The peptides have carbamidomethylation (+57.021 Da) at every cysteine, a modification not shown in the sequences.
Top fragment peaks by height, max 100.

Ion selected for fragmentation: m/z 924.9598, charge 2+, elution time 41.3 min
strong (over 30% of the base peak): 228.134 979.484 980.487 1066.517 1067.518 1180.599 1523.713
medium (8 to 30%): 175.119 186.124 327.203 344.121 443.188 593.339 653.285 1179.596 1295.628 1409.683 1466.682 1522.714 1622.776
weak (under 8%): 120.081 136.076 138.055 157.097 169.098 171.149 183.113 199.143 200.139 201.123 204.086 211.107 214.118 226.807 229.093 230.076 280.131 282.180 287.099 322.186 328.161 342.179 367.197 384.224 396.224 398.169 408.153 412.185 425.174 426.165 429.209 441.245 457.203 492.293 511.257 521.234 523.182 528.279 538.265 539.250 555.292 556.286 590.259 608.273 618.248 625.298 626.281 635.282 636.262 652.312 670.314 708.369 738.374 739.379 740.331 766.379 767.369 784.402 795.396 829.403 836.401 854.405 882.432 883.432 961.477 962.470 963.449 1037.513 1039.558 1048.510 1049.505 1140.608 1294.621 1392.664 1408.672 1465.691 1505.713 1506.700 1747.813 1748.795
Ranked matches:
#1 LNVGGNDISPSSDTGLFR (very strong)
Modified residues: none | Calculated monoisotopic mass: 1847.9014 Da | Precursor mass error: +2.0 ppm | Intensity explained: 46% | Cleavages seen: 15 of 17 | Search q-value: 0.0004 | Neutral mass: 1847.905 Da
Explained peaks:
120.081	immonium F
157.097	int. VG
175.119	y1
183.113	int. IS-H2O
186.124	int. NV-CO
200.139	a2
201.123	int. IS
211.107	b2-NH3
214.118	int. NV
228.134	b2
229.093	int. GGN
230.076	int. ND
287.099	int. GND
322.186	y2
327.203	b3
328.161	int. NVGG
344.121	int. GGND
367.197	b4-NH3
384.224	b4
441.245	b5
492.293	y4
538.265	b6-NH3
555.292	b6
593.339	y5
652.312	b7-H2O
653.285	b7-NH3
670.314	b7
708.369	y6
766.379	b8-NH3
795.396	y7
882.432	y8
961.477	y9-H2O
979.484	y9
1048.510	y10-H2O
1049.505	y10-H2O+i
1066.517	y10
1179.596	y11
1294.621	y12
1408.672	y13
1465.691	y14
1522.714	y15

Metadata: This sample is of Olea europaea subsp. europaea origin. Sample conditions: strain: cultivar Galega vulgar, embryogenic line; material: conditioned culture medium (secretome). The proteins underwent trypsin digestion. The instrument used was Orbitrap Exploris 240.